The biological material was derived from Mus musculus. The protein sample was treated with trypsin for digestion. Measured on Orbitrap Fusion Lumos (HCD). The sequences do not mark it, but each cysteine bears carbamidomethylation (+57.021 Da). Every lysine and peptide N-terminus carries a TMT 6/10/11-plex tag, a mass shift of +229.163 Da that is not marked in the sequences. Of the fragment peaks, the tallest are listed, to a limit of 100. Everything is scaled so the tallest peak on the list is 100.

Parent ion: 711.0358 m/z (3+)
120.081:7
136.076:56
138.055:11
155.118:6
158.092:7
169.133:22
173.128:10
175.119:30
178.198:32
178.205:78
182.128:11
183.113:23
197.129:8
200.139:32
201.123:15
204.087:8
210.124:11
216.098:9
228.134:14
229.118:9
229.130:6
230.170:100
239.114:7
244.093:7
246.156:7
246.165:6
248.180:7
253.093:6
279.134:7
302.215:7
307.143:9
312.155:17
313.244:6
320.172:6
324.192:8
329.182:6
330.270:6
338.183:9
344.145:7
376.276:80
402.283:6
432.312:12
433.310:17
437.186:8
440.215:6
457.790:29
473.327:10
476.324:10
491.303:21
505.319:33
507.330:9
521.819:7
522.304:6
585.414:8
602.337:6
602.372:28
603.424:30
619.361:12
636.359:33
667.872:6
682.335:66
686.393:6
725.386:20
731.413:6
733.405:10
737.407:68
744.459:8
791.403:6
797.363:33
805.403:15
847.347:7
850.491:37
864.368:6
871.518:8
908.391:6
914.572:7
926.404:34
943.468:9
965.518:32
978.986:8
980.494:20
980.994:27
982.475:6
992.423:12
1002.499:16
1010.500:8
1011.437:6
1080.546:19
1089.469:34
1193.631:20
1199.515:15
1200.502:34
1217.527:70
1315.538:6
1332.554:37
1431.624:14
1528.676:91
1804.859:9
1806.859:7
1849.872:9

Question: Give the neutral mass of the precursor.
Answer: 2130.086 Da, i.e. (m/z − 1.00728) × 3.

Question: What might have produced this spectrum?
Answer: KP[Oxidation]VDQYEDCYLAR - probable

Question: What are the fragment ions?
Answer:
- 136.08: imm Y
- 158.09: y1-17
- 175.12: y1
- 229.13: y2-17
- 230.17: tag ion
- 246.16: y2
- 437.19: internal CYL
- 457.79: b4^2
- 521.82: b5^2
- 522.30: y4
- 667.87: b7^2
- 682.34: y5
- 725.39: b8^2
- 797.36: y6
- 805.40: b9^2
- 908.39: y7-18
- 914.57: b4
- 926.40: y7
- 943.47: b11^2
- 978.99: b12^2
- 1089.47: y8
- 1199.52: y9-18
- 1200.50: y9-17
- 1217.53: y9
- 1315.54: y10-17
- 1332.55: y10
- 1431.62: y11

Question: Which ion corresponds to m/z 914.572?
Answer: m/z 914.572 corresponds to b4, i.e. the first 4 residues (KPVD), charge 1+.

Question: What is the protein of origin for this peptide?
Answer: Serotransferrin (Tf, Q921I1), residues 252 to 264.